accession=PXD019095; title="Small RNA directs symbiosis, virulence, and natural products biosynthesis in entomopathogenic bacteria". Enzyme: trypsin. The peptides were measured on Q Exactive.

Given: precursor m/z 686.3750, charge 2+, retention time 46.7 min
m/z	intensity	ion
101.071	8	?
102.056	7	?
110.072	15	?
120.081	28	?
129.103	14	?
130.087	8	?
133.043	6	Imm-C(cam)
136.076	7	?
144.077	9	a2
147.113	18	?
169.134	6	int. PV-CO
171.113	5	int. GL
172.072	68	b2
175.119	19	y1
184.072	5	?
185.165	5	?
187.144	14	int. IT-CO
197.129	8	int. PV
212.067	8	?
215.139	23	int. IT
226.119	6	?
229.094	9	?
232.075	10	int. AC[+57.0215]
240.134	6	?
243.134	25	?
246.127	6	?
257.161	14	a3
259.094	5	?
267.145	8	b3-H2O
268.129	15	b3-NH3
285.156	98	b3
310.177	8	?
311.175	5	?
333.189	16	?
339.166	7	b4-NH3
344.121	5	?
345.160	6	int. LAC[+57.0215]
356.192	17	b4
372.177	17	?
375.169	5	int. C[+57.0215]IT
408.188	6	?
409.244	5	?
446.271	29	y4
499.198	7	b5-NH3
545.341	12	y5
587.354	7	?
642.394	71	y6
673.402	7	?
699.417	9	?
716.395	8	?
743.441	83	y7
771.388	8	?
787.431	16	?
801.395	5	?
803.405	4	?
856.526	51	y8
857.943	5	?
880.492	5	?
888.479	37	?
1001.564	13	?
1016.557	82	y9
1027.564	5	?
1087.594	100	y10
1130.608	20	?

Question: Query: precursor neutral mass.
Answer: Evaluating 2 × (m/z − 1.00728) gives 1370.735 Da.

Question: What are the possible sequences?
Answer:
1. NGLAC[+57.0215]ITPVSALR (confident)
Probably mixed in: IEEITAEIEVAR, charge 2, m/z 686.87; its peaks: b2 = 243.134, b3 = 372.177, y5 = 587.354, y6 = 716.395, y7 = 787.431, y8 = 888.479, y9 = 1001.564, y10 = 1130.608